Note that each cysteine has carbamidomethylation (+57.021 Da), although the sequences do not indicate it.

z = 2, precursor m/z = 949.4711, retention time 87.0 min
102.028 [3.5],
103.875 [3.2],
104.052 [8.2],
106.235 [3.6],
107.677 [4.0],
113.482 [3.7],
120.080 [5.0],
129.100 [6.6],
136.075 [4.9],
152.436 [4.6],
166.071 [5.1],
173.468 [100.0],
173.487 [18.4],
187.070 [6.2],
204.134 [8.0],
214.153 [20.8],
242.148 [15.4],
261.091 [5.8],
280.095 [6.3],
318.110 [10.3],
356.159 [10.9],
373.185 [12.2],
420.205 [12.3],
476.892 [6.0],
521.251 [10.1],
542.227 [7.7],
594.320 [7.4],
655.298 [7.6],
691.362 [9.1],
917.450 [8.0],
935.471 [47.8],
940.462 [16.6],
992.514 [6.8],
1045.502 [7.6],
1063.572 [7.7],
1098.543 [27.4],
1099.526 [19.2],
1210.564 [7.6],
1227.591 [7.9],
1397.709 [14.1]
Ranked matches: {"QLMEGIQYPFGLTTDGK": "very strong, 99%"}
Mods: none
Molecular formula: C85H132N20O27S
Calculated monoisotopic mass: 1896.9292 Da
Matched intensity: 52%
Bonds covered: 8 of 16
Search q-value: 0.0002
Residues the ladder does not order: Q1-L2, E4-Q7, P9-F10, G11-L12, T14-D15, G16-K17
Fragment annotation: 204.134 is y2 | 420.205 is y4 | 521.251 is y5 | 691.362 is y7 | 935.471 is y9 | 1098.543 is y10 | 242.148 is b2 | 373.185 is b3 | 129.100 is y1-H2O | 917.450 is y9-H2O | 356.159 is b3-NH3 | 542.227 is b5-NH3 | 655.298 is b6-NH3 | 214.153 is a2 | 940.462 is precursor-H2O 2+ | 187.070 is internal EG | 261.091 is internal ME | 318.110 is internal MEG | 104.052 is imm(M) | 120.080 is imm(F) | 136.075 is imm(Y)

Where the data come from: Sample from Labeo rohita. Protein digestion was performed with trypsin. Fragment spectra were generated by HCD and measured on Orbitrap Fusion.